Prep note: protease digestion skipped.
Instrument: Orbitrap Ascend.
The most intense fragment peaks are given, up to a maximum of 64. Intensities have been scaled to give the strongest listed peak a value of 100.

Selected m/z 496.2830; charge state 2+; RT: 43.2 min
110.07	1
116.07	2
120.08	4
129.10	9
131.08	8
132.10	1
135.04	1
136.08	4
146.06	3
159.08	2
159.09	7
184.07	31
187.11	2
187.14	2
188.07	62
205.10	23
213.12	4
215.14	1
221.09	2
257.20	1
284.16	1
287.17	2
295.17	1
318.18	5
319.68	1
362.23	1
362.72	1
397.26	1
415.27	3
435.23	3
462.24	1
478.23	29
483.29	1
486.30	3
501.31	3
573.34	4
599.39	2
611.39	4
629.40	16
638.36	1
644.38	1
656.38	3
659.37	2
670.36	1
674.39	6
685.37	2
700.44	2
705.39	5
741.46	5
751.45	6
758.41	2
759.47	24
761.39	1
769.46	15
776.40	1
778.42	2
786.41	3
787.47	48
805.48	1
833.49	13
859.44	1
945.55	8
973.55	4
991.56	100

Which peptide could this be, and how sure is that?
SAKKASTLW (99%)

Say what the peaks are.
131.08 = a2, 159.08 = b2, 159.09 = imm W, 205.10 = y1, 287.17 = b3, 318.18 = y2, 397.26 = b4-H2O, 415.27 = b4, 486.30 = b5, 573.34 = b6, 656.38 = b7-H2O, 674.39 = b7, 705.39 = y6, 759.47 = a8, 769.46 = b8-H2O, 787.47 = b8, 833.49 = y7, 991.56 = precursor

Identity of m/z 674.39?
That's b7 at m/z 674.39, in other words the first 7 residues (SAKKAST), charge 1+.